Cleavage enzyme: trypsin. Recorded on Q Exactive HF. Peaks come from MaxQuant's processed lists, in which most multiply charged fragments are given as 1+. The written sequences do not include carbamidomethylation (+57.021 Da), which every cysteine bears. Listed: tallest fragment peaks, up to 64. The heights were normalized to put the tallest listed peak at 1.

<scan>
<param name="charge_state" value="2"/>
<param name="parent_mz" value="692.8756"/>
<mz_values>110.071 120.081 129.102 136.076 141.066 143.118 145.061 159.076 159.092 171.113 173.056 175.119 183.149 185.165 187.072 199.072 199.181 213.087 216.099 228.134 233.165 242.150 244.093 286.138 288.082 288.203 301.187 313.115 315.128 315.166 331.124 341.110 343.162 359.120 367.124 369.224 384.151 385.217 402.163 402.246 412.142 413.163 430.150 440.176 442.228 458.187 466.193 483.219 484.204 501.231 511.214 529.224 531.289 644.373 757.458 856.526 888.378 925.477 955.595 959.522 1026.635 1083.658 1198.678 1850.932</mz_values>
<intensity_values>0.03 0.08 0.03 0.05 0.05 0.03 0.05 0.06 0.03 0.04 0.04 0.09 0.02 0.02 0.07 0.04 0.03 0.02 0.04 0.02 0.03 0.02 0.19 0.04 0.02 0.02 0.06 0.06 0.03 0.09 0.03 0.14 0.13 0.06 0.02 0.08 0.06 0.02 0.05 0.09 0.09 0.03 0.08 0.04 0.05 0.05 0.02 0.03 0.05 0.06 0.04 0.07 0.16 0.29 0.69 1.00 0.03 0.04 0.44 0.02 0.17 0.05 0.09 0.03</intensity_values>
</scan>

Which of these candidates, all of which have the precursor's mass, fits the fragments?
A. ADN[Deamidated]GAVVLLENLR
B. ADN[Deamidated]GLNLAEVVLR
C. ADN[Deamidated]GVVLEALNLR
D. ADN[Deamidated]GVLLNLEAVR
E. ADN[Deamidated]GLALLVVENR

A, sequence ADN[Deamidated]GAVVLLENLR. b and y ions matched: 14 for A, 7 for B, 9 for C, 7 for D and 6 for E.

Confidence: 0.99
Peak assignments:
175.119,y1
288.203,y2
402.246,y3
531.289,y4
644.373,y5
757.458,y6
856.526,y7
955.595,y8
1026.635,y9
1083.658,y10
1198.678,y11
187.072,b2
359.120,b4
529.224,b6
385.217,y3-17
341.110,b4-18
412.142,b5-18
511.214,b6-18
159.076,a2
331.124,a4
501.231,a6
143.118,internal-AV-28
145.061,internal-N[Deamidated]G-28
171.113,internal-AV
173.056,internal-N[Deamidated]G
216.099,internal-EN-28
228.134,internal-NL
244.093,internal-EN
288.082,internal-DN[Deamidated]G
343.162,internal-N[Deamidated]GAV